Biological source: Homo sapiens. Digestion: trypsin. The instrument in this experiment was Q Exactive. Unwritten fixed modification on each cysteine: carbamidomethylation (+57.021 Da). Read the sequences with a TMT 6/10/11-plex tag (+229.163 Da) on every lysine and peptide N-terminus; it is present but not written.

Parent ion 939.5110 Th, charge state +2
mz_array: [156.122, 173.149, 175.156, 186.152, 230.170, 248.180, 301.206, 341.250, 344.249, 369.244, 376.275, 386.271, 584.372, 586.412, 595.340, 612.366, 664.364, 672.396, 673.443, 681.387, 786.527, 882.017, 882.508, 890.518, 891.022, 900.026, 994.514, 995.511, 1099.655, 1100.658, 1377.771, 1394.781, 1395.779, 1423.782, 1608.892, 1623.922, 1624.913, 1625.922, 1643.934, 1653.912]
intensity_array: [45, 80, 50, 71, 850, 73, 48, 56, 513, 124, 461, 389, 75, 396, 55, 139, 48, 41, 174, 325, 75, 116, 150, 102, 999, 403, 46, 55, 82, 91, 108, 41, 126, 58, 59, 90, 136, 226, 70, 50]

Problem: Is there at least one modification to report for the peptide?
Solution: Yes, the peptide bears phosphorylation on S4.

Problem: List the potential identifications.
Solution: RPES(+79.97)PSEISPIK (0.98)

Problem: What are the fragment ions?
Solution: whole tag at 230.170, y1 at 376.275, b1 at 386.271, a3 at 584.372, y3 at 586.412, b3-NH3 at 595.340, b3 at 612.366, y4 at 673.443, b4-H3PO4 at 681.387, y5 at 786.527, precursor-H3PO4^2 at 890.518, b7-H3PO4 at 994.514, b7-H3PO4 isotope at 995.511, y8 at 1099.655, y8 isotope at 1100.658, y11-H3PO4 at 1394.781

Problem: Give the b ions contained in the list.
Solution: b1 and b3.